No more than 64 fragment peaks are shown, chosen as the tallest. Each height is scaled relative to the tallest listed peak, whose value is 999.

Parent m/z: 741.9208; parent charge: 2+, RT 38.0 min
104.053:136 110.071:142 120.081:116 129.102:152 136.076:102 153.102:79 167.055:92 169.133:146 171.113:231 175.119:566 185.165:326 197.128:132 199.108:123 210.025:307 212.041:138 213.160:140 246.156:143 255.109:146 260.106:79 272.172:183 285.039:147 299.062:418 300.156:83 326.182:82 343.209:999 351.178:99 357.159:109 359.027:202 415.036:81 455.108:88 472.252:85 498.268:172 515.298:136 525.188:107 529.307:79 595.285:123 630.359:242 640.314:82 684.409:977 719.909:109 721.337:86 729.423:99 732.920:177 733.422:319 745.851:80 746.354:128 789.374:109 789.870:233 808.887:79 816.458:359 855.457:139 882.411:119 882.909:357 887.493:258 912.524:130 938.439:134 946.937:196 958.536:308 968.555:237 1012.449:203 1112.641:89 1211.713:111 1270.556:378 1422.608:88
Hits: {"DRVTVNAVLPGSVR": 0.99}
Molecular formula: C63H111N21O20; Error: -3.0 ppm; Cleavages seen: 7 of 13; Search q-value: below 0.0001; Taxon: Frankia alni; Stretches of unproven order: N6-L9, P10-V13
What each peak is: 175.119 y1, 255.109 b2-17, 343.209 a3, 472.252 b4, 498.268 y5-17, 515.298 y5, 684.409 y13(2+), 732.920 parent-18(2+), 912.524 y9, 968.555 b9, 1112.641 y11, 1211.713 y12

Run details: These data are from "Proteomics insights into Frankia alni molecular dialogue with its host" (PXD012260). Taxonomy: Frankia alni ACN14a. Sample conditions: strain: ACN14a. Proteolysis: trypsin. Acquisition instrument: Q Exactive.